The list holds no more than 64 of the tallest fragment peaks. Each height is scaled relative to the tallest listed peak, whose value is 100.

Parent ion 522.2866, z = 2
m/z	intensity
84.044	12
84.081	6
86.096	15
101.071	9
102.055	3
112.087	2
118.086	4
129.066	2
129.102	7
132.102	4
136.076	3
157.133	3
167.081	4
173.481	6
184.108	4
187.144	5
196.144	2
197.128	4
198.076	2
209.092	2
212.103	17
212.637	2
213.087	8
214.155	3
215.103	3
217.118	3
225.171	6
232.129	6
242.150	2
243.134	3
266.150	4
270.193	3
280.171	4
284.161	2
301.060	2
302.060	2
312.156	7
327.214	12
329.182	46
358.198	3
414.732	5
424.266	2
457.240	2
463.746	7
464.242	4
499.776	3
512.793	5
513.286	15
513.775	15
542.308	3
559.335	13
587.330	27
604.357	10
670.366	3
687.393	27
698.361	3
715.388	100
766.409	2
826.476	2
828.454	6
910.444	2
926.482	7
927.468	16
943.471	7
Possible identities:
1. RIGPYQPNV: 99%
Modified residues: none
Explained intensity: 67%
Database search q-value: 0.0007
Protein's organism: Homo sapiens
Observed mass: 1042.559 Da
Residues the ladder does not order: R1-I2
Matched peaks: 118.086 y1 +V, 232.129 y2 +N, 329.182 y3 +P, 457.240 y4 +Q, 270.193 b2 +RI, 327.214 b3 +G, 424.266 b4 +P, 212.637 b4++, 587.330 b5 +Y, 715.388 b6 +Q, 358.198 b6++, 926.482 b8 +PN, 463.746 b8++, 215.103 y2-NH3, 312.156 y3-NH3, 698.361 b6-NH3, 559.335 a5, 687.393 a6, 513.775 p-NH3++, 184.108 internal-PN-CO, 212.103 internal-PN, 84.044 imm. Q-NH3, 86.096 imm. L/I, 101.071 imm. Q, 112.087 imm. R-NH3, 136.076 imm. Y

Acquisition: The sample was obtained from Homo sapiens. Sample details: run type: fraction series; strain: SK-N-MC expressing HLA-A*02:01; material: cells; health: Ewing sarcoma; treatment: interferon gamma; dose: 100 IU/mL; time: 24 h; extract: HLA class I peptides (bb7.2 immunoprecipitation); fraction: 5. There was no protease digestion in this experiment. The spectra come from Orbitrap Fusion, and fragmentation was by HCD.